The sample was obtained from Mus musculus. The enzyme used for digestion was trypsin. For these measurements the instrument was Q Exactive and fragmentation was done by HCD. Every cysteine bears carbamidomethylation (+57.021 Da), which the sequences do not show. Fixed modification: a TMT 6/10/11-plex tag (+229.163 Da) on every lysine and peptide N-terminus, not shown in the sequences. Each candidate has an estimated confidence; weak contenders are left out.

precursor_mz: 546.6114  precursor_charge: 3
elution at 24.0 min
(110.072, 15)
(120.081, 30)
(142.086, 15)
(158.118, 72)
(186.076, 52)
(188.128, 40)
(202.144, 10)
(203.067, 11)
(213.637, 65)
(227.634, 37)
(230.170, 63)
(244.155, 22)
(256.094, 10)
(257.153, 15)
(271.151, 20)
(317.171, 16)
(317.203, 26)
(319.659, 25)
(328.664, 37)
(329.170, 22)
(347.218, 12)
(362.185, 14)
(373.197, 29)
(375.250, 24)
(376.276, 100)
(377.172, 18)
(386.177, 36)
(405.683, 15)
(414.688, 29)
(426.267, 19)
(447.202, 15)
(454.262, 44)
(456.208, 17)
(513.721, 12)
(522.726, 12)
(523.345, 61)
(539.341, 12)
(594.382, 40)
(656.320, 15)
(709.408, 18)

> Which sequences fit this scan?
SHSDN[Deamidated]GTDAFK (0.99)

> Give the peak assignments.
{"110.072": "H immonium", "120.081": "F immonium", "203.067": "int SD", "227.634": "b2^2", "230.170": "cleaved tag", "271.151": "b3^2", "317.203": "b1", "319.659": "b4-H2O^2", "328.664": "b4^2", "376.276": "y1", "377.172": "b5-H2O^2", "386.177": "b5^2", "405.683": "b6-H2O^2", "414.688": "b6^2", "426.267": "a2", "454.262": "b2", "456.208": "b7-H2O^2", "513.721": "b8-H2O^2", "522.726": "b8^2", "523.345": "y2", "594.382": "y3", "656.320": "b4", "709.408": "y4"}

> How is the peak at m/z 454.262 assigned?
Peak at m/z 454.262, assigned b2: the first 2 residues (SH), charge 1+.

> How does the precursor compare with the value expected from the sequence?
Against the calculated m/z of 546.6106, the error is +1.5 ppm.